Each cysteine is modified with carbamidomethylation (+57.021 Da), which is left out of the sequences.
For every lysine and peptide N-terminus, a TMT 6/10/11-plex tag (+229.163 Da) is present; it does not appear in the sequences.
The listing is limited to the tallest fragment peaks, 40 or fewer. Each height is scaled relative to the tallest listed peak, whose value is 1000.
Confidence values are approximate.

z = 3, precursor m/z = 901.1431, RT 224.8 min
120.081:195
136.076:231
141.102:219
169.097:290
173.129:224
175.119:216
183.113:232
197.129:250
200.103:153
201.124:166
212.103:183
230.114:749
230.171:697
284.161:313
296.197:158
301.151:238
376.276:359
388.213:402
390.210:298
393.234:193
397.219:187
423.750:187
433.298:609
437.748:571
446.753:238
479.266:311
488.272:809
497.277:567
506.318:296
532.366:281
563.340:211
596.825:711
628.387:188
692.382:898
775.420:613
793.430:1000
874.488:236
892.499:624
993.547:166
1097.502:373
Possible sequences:
- YLGETVTQAVITVPAYFNDSQR | 90%
Formula: C119[13C]4H190N29[15N]O38 | Calculated mass: 2700.3962 Da | Explained intensity: 44% | Bonds covered: 10 of 21 | Source protein: Chaperone protein dnaK (dnaK, Q4G366) | Residues: 129-150 | Taxon: Emiliania huxleyi | Neutral mass: 2700.407 Da | Stretches of unproven order: Q8-V13, P14-D19, S20-Q21
Marked peaks:
120.081:195 imm(F)
136.076:231 imm(Y)
141.102:219 none
169.097:290 none
173.129:224 none
175.119:216 y1
183.113:232 none
197.129:250 none
200.103:153 none
201.124:166 none
212.103:183 none
230.114:749 none
230.171:697 intact tag
284.161:313 none
296.197:158 none
301.151:238 int TQA
376.276:359 none
388.213:402 none
390.210:298 y3
393.234:193 b1
397.219:187 none
423.750:187 none
433.298:609 none
437.748:571 none
446.753:238 none
479.266:311 none
488.272:809 none
497.277:567 none
506.318:296 b2
532.366:281 none
563.340:211 b3
596.825:711 none
628.387:188 none
692.382:898 b4
775.420:613 b5-H2O
793.430:1000 b5
874.488:236 b6-H2O
892.499:624 b6
993.547:166 b7
1097.502:373 y9

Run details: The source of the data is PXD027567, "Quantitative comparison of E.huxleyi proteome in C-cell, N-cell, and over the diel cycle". Taxon: Emiliania huxleyi. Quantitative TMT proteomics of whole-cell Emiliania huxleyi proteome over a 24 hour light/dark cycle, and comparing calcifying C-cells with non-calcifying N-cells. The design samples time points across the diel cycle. Proteolysis was carried out with trypsin. Peptides were fragmented with HCD and the spectra were recorded on Q Exactive HF.